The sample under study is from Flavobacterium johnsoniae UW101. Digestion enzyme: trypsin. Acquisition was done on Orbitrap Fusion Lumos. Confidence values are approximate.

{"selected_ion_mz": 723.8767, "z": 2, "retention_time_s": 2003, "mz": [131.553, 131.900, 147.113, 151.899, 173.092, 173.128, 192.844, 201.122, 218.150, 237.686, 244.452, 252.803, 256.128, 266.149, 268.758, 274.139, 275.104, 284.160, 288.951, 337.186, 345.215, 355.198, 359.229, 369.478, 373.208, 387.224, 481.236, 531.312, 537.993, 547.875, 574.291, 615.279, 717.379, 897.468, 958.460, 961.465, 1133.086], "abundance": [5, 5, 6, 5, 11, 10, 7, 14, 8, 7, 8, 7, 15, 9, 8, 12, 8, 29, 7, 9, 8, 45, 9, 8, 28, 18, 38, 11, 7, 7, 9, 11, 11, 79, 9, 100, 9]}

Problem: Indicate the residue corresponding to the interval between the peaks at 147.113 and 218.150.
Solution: The interval measures 71.037 and matches alanine (A), residue mass 71.037.

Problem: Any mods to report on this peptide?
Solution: Yes: oxidation on M7.

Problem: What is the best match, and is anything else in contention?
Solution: VTTAIPM[Oxidation]DAALEAK
ID confidence: secure, 99%

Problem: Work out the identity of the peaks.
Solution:
- 147.113: y1
- 173.092: int(TA)
- 173.128: a2
- 201.122: b2
- 218.150: y2
- 256.128: int(TTA-H2O)
- 274.139: int(TTA)
- 284.160: b3-H2O
- 345.215: a4
- 355.198: b4-H2O
- 373.208: b4
- 387.224: int(TTAI)
- 481.236: y9^2+
- 531.312: y5
- 615.279: int(PM[Oxidation]DAAL)
- 717.379: y7
- 897.468: y9-CH4SO
- 961.465: y9

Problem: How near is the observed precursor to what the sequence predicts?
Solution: Expected m/z 723.8791; deviation -3.3 ppm.

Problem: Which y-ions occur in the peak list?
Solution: y1, y2, y5, y7 and y9.

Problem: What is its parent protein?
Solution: ATP synthase subunit delta (atpH, A5FL33), residues 111 to 124.